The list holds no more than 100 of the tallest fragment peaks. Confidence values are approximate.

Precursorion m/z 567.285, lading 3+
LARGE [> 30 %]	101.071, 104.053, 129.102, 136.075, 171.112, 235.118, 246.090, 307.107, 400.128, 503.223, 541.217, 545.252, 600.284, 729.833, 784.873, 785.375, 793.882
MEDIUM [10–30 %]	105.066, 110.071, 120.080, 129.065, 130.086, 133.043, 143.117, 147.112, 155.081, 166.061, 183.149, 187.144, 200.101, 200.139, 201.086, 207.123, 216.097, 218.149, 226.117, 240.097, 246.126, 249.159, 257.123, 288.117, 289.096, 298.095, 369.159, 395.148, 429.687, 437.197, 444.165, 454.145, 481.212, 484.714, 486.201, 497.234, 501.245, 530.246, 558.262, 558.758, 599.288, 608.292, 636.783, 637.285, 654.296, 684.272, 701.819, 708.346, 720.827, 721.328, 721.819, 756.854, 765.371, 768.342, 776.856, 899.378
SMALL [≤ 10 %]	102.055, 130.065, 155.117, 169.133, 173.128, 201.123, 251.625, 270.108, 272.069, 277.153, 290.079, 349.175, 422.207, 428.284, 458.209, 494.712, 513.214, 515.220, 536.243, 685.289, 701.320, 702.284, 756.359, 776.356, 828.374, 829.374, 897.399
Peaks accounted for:
y(1)	147.11
y(2)	218.15
y(4)	428.28
y(10)²⁺	558.76
y(11)²⁺	608.29
y(13)²⁺	708.35
y(14)²⁺	765.37
y(15)²⁺	793.88
b(2)	171.11
b(12)²⁺	636.78
y(1)-H2O	129.10
y(1)-NH3	130.09
y(2)-H2O	200.14
y(2)-NH3	201.12
y(11)-H2O²⁺	599.29
y(14)-H2O²⁺	756.36
y(14)-NH3²⁺	756.85
y(15)-H2O²⁺	784.87
y(15)-NH3²⁺	785.38
a(2)	143.12
immonium H	110.07
b(12)²⁺ isotope	637.29
Ranked matches:
- IGNSLVDNGIHNPLAK plus a calcium ion in place of two protons (+37.947 Da), site not determined [fairly confident]

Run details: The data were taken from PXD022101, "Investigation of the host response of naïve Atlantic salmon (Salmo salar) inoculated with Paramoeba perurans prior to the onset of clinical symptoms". The sample was sourced from Salmo salar. The sample: material: blood serum. Protease: trypsin. MS instrument: Q Exactive | fragmentation: HCD.